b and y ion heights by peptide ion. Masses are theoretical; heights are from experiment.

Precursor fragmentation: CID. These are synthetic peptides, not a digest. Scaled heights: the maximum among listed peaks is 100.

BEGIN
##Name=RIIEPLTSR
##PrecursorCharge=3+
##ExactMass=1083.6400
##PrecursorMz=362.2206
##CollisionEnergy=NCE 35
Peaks
175.119 , 24 y1;
182.103 , 4 y3(2+);
192.142 , 1 b3(2+);
238.645 , 1 y4(2+);
256.663 , 23 b4(2+);
262.151 , 8 y2;
270.192 , 11 b2;
287.171 , 81 y5(2+);
305.190 , 51 b5(2+);
351.693 , 2 y6(2+);
363.199 , 1 y3;
383.277 , 34 b3;
408.235 , 1 y7(2+);
412.255 , 20 b7(2+);
455.771 , 2 b8(2+);
464.777 , 3 y8(2+);
476.283 , 11 y4;
512.319 , 100 b4;
573.336 , 20 y5;
609.372 , 37 b5;
702.378 , 1 y6;
722.456 , 3 b6
END

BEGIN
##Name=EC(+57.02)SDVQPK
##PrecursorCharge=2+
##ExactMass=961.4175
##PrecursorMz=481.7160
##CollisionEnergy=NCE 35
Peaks
147.113 , 4 y1;
236.150 , 1 y4(2+);
244.166 , 76 y2;
290.081 , 10 b2;
337.179 , 4 y6(2+);
372.224 , 100 y3;
377.113 , 1 b3;
417.195 , 8 y7(2+);
471.293 , 22 y4;
586.320 , 17 y5;
591.208 , 7 b5;
673.352 , 40 y6;
719.266 , 5 b6;
816.319 , 2 b7
END

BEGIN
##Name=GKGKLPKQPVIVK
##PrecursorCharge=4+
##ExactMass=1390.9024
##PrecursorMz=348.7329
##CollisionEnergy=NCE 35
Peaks
124.418 , 1 b4(3+);
147.113 , 17 y1;
180.136 , 3 y3(2+);
186.124 , 8 b2;
194.464 , 1 b6(3+);
237.162 , 1 b7(3+);
242.666 , 13 b5(2+);
243.145 , 13 b3;
246.181 , 13 y2;
271.185 , 17 y7(3+);
278.197 , 13 y5(2+);
291.192 , 3 b6(2+);
303.536 , 13 y8(3+);
312.199 , 10 b9(3+);
341.230 , 8 y9(3+);
342.226 , 6 y6(2+);
355.240 , 8 b7(2+);
359.265 , 100 y3;
371.240 , 6 b4;
382.917 , 13 b11(3+);
402.936 , 9 y11(3+);
406.274 , 4 y7(2+);
415.940 , 9 b12(3+);
419.269 , 17 b8(2+);
454.800 , 35 y8(2+);
458.334 , 5 y4;
467.795 , 15 b9(2+);
484.324 , 5 b5;
511.342 , 8 y9(2+);
517.329 , 11 b10(2+);
555.386 , 3 y5;
573.872 , 4 b11(2+);
581.377 , 1 b6;
683.445 , 1 y6;
709.472 , 1 b7
END

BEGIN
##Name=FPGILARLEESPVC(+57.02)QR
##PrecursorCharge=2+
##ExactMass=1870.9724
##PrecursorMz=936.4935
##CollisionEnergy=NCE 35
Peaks
302.150 , 3 b3;
303.178 , 2 y2;
415.234 , 5 b4;
463.208 , 7 y3;
499.295 , 3 b9(2+);
528.318 , 10 b5;
559.269 , 3 y9(2+);
562.277 , 5 y4;
599.355 , 9 b6;
607.332 , 2 b11(2+);
637.320 , 4 y10(2+);
659.329 , 25 y5;
672.838 , 9 y11(2+);
705.393 , 6 b13(2+);
729.380 , 14 y12(2+);
746.361 , 100 y6;
755.456 , 21 b7;
785.922 , 11 y13(2+);
814.433 , 50 y14(2+);
849.438 , 10 b15(2+);
862.959 , 25 y15(2+);
868.540 , 14 b8;
875.404 , 53 y7;
997.583 , 41 b9;
1004.447 , 15 y8;
1117.531 , 42 y9;
1126.625 , 88 b10;
1213.658 , 23 b11;
1273.632 , 3 y10;
1310.710 , 6 b12;
1344.669 , 2 y11;
1409.779 , 22 b13;
1457.753 , 2 y12;
1569.809 , 8 b14;
1570.837 , 4 y13;
1697.868 , 13 b15;
1724.911 , 2 y15
END

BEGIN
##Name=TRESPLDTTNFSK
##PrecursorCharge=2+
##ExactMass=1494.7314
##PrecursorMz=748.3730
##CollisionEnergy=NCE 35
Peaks
234.145 , 6 y2;
258.156 , 3 b2;
342.687 , 1 b6(2+);
349.179 , 1 y6(2+);
381.213 , 9 y3;
387.199 , 3 b3;
400.201 , 1 b7(2+);
450.725 , 2 b8(2+);
463.235 , 1 y8(2+);
474.231 , 11 b4;
495.256 , 8 y4;
501.249 , 1 b9(2+);
511.761 , 1 y9(2+);
555.277 , 1 y10(2+);
558.270 , 3 b10(2+);
571.283 , 1 b5;
596.304 , 8 y5;
631.804 , 14 b11(2+);
684.367 , 19 b6;
697.352 , 76 y6;
799.394 , 100 b7;
812.378 , 11 y7;
900.442 , 11 b8;
925.463 , 1 y8;
1001.490 , 11 b9;
1022.515 , 12 y9;
1109.547 , 7 y10;
1115.533 , 24 b10;
1238.590 , 5 y11;
1262.601 , 21 b11;
1349.633 , 12 b12
END

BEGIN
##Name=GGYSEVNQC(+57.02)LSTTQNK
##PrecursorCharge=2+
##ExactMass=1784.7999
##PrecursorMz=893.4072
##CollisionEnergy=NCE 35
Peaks
261.156 , 4 y2;
278.114 , 1 b3;
365.146 , 3 b4;
389.214 , 8 y3;
476.232 , 6 y8(2+);
490.262 , 31 y4;
494.188 , 7 b5;
540.261 , 1 y9(2+);
591.310 , 38 y5;
593.257 , 18 b6;
597.283 , 2 y10(2+);
678.342 , 100 y6;
707.299 , 7 b7;
711.338 , 3 y12(2+);
754.854 , 18 y13(2+);
791.426 , 30 y7;
835.358 , 17 b8;
836.386 , 19 y14(2+);
951.456 , 56 y8;
995.389 , 10 b9;
1079.515 , 30 y9;
1108.473 , 37 b10;
1193.558 , 93 y10;
1195.505 , 19 b11;
1292.626 , 31 y11;
1296.552 , 12 b12;
1397.600 , 7 b13;
1421.669 , 9 y12;
1508.701 , 6 y13;
1525.659 , 9 b14;
1639.702 , 5 b15
END